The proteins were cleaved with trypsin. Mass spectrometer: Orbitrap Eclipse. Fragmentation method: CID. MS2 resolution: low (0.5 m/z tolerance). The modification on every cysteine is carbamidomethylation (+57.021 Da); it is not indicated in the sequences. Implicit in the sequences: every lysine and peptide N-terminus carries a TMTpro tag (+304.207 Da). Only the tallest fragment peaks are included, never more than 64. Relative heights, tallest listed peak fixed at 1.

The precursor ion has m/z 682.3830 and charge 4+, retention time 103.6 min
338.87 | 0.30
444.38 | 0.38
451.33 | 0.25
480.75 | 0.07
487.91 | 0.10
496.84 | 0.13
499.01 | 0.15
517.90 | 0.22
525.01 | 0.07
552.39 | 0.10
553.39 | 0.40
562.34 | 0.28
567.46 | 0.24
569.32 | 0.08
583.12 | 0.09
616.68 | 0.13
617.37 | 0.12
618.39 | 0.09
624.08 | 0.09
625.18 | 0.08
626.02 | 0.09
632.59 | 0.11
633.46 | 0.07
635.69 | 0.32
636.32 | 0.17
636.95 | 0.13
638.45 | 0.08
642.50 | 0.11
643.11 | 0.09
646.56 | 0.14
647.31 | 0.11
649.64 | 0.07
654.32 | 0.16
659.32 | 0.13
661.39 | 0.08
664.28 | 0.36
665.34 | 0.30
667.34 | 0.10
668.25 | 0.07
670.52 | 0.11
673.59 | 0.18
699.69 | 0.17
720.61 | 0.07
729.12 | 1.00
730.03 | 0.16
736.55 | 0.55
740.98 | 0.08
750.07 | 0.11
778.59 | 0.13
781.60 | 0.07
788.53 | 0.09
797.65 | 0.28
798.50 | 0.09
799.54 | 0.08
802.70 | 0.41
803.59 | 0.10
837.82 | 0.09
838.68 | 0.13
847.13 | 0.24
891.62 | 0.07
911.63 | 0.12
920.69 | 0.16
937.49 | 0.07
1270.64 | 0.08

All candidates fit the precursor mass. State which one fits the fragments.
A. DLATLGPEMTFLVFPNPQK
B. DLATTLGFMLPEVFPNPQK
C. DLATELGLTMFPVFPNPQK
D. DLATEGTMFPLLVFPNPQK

Option D.

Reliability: secure, 99%
Fragment ions: y10^2 729.12, y11^2 802.70, y5^2 444.38, b9^2 635.69, y3^2 338.87, y2-NH3 or b8^2 562.34, b12^2 797.65, y1 451.33, b13^2 847.13, y7^2 567.46, y6^2 517.90, b14^2 920.69, y3-NH3 659.32, b14-H2O^2 911.63, b12-H2O^2 788.53, y8^2 624.08, b11^2 740.98, b9 1270.64, b6 891.62